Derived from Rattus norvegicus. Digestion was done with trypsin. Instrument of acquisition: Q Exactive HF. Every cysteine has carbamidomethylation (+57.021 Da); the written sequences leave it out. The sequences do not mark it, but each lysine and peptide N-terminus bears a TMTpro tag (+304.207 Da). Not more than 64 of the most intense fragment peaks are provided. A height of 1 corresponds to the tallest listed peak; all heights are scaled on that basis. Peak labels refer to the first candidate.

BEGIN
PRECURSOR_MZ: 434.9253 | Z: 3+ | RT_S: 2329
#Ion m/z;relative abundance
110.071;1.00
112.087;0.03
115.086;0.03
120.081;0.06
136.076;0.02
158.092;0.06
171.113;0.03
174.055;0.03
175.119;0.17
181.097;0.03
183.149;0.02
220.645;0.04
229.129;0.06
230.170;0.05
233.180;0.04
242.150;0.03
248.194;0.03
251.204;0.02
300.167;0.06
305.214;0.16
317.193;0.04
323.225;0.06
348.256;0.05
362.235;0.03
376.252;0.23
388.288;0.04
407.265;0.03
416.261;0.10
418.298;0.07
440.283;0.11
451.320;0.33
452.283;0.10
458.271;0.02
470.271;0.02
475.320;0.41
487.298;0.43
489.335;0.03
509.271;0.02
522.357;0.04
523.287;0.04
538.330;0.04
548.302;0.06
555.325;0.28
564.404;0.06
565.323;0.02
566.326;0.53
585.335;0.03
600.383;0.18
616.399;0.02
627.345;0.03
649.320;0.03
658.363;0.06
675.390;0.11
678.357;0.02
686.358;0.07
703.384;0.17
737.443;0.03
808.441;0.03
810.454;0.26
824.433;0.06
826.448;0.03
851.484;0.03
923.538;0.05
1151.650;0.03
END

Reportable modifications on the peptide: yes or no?
No modifications to list.

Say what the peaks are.
- 110.071: immonium H
- 112.087: immonium R-NH3
- 120.081: immonium F
- 158.092: y1-NH3
- 171.113: internal-AV
- 175.119: y1
- 229.129: y2-NH3
- 242.150: internal-AVA
- 300.167: y3-NH3
- 305.214: tag ion
- 317.193: y3
- 416.261: y4
- 452.283: b1
- 470.271: y5-NH3
- 487.298: y5
- 538.330: a2
- 566.326: b2
- 600.383: y6
- 675.390: a3
- 686.358: b3-NH3
- 703.384: b3
- 737.443: y7
- 851.484: y8

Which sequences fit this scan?
FNHLAVAAR, probability 99%

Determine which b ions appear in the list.
b1, b2 and b3.